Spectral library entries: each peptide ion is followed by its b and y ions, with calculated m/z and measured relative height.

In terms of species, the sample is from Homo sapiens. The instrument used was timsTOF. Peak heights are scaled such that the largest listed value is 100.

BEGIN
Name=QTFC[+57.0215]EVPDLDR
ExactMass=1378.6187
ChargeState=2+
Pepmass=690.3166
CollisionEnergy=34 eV
# mass  Abundance [%]  Annotation
230.114  40  b2
377.182  43  b3
403.230  50  y3
537.213  24  b4
615.310  100  y5
666.255  53  b5
714.378  23  y6
765.324  67  b6
843.421  22  y7
1003.451  32  y8
1150.520  47  y9
END

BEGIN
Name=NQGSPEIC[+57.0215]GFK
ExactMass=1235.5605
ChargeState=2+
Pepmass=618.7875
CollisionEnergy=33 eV
# mass  Abundance [%]  Annotation
243.109  49  b2
300.130  31  b3
351.203  28  y3
387.162  19  b4
484.215  74  b5
511.233  27  y4
624.317  19  y5
753.360  67  y6
850.413  100  y7
937.445  48  y8
994.466  62  y9
END

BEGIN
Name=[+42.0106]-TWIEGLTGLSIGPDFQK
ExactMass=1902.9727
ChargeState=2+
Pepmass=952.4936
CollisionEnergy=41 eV
# mass  Abundance [%]  Annotation
330.145  95  b2
443.229  35  b3
572.271  51  b4
629.293  48  b5
634.320  80  y5
691.341  52  y6
742.377  93  b6
804.425  80  y7
843.425  49  b7
891.457  30  y8
900.446  31  b8
1013.530  44  b9
1061.563  44  y10
1162.610  30  y11
1461.758  100  y14
END

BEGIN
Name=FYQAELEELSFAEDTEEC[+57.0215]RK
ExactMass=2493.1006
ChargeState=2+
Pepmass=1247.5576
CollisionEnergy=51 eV
# mass  Abundance [%]  Annotation
439.198  63  b3
639.277  92  b5
881.404  64  b7
937.404  44  y7
1010.447  45  b8
1137.484  42  y9
1371.584  100  y11
END

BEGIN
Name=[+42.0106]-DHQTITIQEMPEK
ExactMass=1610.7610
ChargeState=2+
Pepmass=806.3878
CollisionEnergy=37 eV
# mass  Abundance [%]  Annotation
373.208  33  y3
423.162  49  b3
637.294  71  b5
761.350  23  y6
874.434  56  y7
975.482  46  y8
1088.566  100  y9
END

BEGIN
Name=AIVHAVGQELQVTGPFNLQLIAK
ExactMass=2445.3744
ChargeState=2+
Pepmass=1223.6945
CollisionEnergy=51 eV
# mass  Abundance [%]  Annotation
572.377  100  y5
591.361  70  b6
776.441  56  b8
905.484  44  b9
1018.568  54  b10
1043.625  61  y9
1100.646  52  y10
1146.627  92  b11
1346.743  46  b13
1670.948  30  y15
END

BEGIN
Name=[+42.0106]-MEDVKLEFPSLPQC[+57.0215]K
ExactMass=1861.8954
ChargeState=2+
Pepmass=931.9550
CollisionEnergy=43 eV
# mass  Abundance [%]  Annotation
307.143  100  y2
517.196  49  b4
532.255  65  y4
758.375  72  b6
829.424  62  y7
887.418  32  b7
976.492  47  y8
1105.535  42  y9
1218.571  88  b10
1218.619  94  y10
1331.655  35  b11
1346.714  32  y11
END

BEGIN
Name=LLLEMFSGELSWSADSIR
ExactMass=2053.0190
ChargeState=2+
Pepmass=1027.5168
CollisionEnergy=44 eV
# mass  Abundance [%]  Annotation
340.259  34  b3
375.235  56  y3
469.302  49  b4
490.262  36  y4
561.299  50  y5
600.343  49  b5
648.331  100  y6
747.411  51  b6
834.410  54  y7
834.443  51  b7
891.464  41  b8
921.442  76  y8
1020.507  38  b9
1034.526  31  y9
1133.591  99  b10
1163.569  33  y10
1220.591  49  y11
1307.623  61  y12
1454.691  25  y13
1493.734  35  b13
1585.732  39  y14
END

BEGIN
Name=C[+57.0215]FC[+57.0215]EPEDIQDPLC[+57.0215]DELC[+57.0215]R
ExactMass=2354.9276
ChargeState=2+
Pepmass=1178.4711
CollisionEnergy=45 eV
# mass  Abundance [%]  Annotation
308.106  78  b2
448.234  63  y3
468.137  33  b3
577.276  31  y4
597.180  52  b4
692.303  72  y5
694.232  26  b5
823.275  83  b6
852.334  35  y6
938.302  58  b7
965.418  42  y7
1051.386  100  b8
1062.471  84  y8
1177.498  39  y9
1179.445  58  b9
1294.471  46  b10
1504.608  76  b12
END